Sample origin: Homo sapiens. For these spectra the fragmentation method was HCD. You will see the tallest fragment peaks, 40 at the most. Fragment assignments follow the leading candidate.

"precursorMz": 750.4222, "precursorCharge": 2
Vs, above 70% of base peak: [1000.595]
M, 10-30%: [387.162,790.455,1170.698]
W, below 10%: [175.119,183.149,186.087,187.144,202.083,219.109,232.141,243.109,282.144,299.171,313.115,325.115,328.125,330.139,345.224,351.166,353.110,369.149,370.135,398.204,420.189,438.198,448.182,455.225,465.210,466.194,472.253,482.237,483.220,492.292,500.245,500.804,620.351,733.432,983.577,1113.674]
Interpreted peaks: 175.119 [y1] | 232.141 [y2] | 345.224 [y3] | 492.292 [y4] | 620.351 [y5] | 733.432 [y6] | 790.455 [y7] | 1000.595 [y9] | 500.804 [y9++] | 1113.674 [y10] | 1170.698 [y11] | 202.083 [b2] | 330.139 [b3] | 387.162 [b4] | 500.245 [b5] | 983.577 [y9-NH3] | 313.115 [b3-NH3] | 369.149 [b4-H2O] | 370.135 [b4-NH3] | 482.237 [b5-H2O] | 483.220 [b5-NH3] | 472.253 [a5] | 186.087 [internal-QG] | 243.109 [internal-NQ] | 299.171 [internal-QGL]
Proposed peptide: SNQGLPIGLQFIGR
ID confidence: 0.99
Modified residues: none
Calculated monoisotopic mass: 1498.8256 Da
From protein: Glutamyl-tRNA(Gln) amidotransferase subunit A, mitochondrial (QRSL1, Q9H0R6)
Protein positions: 467-480
Organism: Homo sapiens